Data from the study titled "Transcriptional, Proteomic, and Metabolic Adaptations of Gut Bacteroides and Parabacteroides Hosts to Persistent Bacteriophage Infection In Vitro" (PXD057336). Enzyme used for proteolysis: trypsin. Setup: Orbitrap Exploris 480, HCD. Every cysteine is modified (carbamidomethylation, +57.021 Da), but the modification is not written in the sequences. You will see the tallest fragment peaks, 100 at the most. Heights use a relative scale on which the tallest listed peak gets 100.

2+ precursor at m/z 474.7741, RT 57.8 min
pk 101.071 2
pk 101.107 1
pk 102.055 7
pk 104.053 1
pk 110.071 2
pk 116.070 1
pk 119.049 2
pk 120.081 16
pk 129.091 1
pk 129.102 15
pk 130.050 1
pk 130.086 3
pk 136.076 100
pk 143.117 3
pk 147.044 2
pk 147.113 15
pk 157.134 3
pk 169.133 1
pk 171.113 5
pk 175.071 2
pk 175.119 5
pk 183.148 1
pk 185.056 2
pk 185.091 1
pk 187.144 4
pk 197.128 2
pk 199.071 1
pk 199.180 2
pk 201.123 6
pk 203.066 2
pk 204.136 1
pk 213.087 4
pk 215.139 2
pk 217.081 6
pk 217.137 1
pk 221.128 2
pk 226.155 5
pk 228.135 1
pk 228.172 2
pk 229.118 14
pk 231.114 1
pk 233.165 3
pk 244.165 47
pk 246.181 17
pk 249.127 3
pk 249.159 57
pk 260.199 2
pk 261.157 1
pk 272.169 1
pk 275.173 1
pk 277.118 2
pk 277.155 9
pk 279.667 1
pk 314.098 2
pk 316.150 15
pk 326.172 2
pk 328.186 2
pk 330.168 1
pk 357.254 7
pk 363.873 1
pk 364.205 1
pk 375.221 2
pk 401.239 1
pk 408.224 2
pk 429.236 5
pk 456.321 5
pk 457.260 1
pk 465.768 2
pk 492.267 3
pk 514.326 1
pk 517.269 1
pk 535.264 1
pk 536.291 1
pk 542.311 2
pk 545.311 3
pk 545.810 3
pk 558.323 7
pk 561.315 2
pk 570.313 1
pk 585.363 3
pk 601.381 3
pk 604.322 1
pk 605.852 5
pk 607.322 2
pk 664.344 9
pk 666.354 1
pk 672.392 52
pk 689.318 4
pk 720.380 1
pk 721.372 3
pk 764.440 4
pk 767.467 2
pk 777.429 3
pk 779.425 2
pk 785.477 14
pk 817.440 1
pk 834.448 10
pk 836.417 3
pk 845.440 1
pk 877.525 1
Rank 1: YLSEVLPK
Estimated probability: 99%
Elemental formula: C45H73N9O13
Explained intensity: 65%
Bond coverage: 6 of 7
Precursor neutral mass: 947.534 Da
Assignments: immonium Y (136.076), a2 (249.159), y6 (672.392), y2 (244.165), int(SEV) (316.150), y1-18 (129.102), y1 (147.113), y7 (785.477), int(EV) (229.118), b2 (277.155), immonium E (102.055), int(SE) (217.081), int(LS) (201.123), int(LSEV) (429.236), y2-18 (226.155), y4 (456.321), y1-17 (130.086), y5 (585.363), y6-17(2+) (328.186), y7-18 (767.467), parent-18(2+) (465.768), int(SE-18) (199.071), int(LSE) (330.168), immonium K (101.107)
Apparently also in the isolation window: IGLGAQFGGK (2+), giving b2 (171.113), y2 (204.136), y3 (261.157), y4 (408.224), y6 (607.322), y7 (664.344), y8 (777.429), y9 (834.448)